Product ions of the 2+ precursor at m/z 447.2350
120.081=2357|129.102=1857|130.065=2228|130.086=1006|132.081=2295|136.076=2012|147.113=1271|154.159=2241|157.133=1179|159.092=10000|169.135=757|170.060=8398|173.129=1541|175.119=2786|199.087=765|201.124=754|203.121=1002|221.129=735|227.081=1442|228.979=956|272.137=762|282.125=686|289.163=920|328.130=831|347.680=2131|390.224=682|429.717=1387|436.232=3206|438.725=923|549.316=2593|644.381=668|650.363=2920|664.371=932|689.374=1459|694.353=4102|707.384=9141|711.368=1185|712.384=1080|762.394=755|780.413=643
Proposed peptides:
1. WGTLFNR (firm)
Chemical formula: C42H60N12O10 | Monoisotopic mass: 892.4555 Da | Precursor error: -0.1 ppm | Explained intensity: 45% | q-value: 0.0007 | Observed mass: 892.455 Da | Stretches of unproven order: none
Fragment annotation: imm. F 120.081, imm. W 159.092, y1 175.119, y2-17 272.137, y2 289.163, y3 436.232, parent-17(2+) 438.725, y4 549.316, y5 650.363, y6-18 689.374, y6 707.384

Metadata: Sample details: organism: Metallosphaera javensis; material: whole cells; treatment: none (host monoculture). Proteins were subjected to digestion with trypsin. Mass spectrometer Orbitrap Exploris 480, fragmentation HCD.